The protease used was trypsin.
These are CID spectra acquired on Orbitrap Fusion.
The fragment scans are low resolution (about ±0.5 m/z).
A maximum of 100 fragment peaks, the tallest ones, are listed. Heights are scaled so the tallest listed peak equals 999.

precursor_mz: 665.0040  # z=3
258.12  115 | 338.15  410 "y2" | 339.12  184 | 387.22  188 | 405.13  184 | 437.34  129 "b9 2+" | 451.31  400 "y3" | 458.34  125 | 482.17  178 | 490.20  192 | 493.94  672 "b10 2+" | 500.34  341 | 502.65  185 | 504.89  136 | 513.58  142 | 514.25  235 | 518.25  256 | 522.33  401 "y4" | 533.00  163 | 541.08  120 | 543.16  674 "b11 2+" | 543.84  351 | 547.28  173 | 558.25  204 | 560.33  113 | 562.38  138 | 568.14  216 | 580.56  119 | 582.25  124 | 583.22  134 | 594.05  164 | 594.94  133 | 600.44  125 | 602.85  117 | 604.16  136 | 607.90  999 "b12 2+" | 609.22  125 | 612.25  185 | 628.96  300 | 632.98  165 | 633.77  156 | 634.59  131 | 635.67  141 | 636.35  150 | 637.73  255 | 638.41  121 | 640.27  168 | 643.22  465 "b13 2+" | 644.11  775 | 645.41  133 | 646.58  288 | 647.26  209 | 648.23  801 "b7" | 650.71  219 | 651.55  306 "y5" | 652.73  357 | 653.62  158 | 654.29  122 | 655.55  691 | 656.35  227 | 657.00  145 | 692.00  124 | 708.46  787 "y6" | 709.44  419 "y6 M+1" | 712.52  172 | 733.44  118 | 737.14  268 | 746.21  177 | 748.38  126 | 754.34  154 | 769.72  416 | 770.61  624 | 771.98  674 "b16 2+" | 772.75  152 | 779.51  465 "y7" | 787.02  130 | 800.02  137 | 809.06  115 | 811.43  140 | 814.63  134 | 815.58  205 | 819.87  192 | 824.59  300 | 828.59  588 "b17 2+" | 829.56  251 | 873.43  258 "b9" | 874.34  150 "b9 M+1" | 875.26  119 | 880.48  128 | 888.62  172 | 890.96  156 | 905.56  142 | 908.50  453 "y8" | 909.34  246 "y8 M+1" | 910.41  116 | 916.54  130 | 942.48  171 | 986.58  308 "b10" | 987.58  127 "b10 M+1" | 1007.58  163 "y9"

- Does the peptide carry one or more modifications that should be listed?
  Yes, namely oxidation on M1.

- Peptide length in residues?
  Peptide length = 19 residues.

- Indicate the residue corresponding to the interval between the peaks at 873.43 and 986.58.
  Subtraction gives 113.15, which matches the residue mass of leucine or isoleucine (L/I) (113.08).

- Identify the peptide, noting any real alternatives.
  #1 M(+15.99)SVGAADPQLVEAGEALYR (99%)

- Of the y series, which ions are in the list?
  y2, y3, y4, y5, y6, y7, y8 and y9.